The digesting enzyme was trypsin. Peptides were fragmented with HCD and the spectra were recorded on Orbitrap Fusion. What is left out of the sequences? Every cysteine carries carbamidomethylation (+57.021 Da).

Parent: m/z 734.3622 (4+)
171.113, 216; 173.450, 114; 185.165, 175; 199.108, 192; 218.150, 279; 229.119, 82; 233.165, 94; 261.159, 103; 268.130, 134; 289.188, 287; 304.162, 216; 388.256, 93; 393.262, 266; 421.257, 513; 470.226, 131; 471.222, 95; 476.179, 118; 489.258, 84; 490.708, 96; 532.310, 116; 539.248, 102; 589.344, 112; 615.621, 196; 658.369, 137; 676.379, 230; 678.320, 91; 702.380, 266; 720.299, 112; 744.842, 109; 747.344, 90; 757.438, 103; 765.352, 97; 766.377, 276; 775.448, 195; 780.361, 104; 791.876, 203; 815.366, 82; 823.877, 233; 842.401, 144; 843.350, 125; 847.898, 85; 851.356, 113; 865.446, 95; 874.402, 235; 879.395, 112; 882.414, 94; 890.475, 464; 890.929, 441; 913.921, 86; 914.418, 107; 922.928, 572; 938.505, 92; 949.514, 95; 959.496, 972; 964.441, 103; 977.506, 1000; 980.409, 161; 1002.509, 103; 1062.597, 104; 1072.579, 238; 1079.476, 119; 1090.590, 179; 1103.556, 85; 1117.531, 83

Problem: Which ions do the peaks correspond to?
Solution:
171.113	internal VA
185.165	a2
199.108	internal PT
218.150	y2
289.188	y3
388.256	y4
393.262	a4
421.257	b4
470.226	internal PASVD
471.222	internal PTSAN
489.258	b10 2+
532.310	y6
589.344	b6
615.621	y18 3+
658.369	b7-H2O
676.379	b7
702.380	y8-CH4SO
744.842	y14 2+
757.438	b8-H2O
766.377	y8
775.448	b8
780.361	y15 2+
791.876	y16-CH4SO 2+
815.366	y16-NH3 2+
823.877	y16 2+
842.401	y17-CH4SO 2+
865.446	y9
874.402	y17 2+
890.475	b9
890.929	y18-CH4SO 2+
913.921	y18-H2O 2+
914.418	y18-NH3 2+
922.928	y18 2+
938.505	y10-CH4SO
949.514	a10
959.496	b10-H2O
977.506	b10
1002.509	y10
1062.597	a11
1072.579	b11-H2O
1090.590	b11
1117.531	y11

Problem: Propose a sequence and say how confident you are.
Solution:
* VLAHPASVDSIPTSANQEDHVSM(+15.99)GSVAAK - secure, 99%

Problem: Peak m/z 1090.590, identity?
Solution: The peak at m/z 1090.590 is the ion b11, which here means the first 11 residues (VLAHPASVDSI), charge 1+.